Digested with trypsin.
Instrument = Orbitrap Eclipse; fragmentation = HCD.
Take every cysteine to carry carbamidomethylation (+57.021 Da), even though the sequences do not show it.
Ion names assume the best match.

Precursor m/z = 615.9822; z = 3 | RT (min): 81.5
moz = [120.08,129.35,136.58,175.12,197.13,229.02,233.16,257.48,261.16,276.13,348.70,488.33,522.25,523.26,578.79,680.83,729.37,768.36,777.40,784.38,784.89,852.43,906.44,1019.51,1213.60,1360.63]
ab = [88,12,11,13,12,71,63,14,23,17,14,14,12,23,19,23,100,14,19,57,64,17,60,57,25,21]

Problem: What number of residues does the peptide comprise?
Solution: Residues: 15.

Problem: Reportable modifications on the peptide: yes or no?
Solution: None to report.

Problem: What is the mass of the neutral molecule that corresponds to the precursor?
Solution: Computed: 1844.925 Da. Method: (m/z − 1.00728) × 3.

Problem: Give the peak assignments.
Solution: {"y12++": 729.37, "imm(F)": 120.08, "y13-NH3++": 784.89, "a2": 233.16, "y7": 906.44, "y8": 1019.51, "y13-H2O++": 784.38, "y10": 1213.60, "b2": 261.16, "y11++": 680.83, "y9++": 578.79, "y6": 777.40, "int(FQ)": 276.13, "y1": 175.12}

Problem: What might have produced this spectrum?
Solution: LFQPFGHIEECTVLR 0.99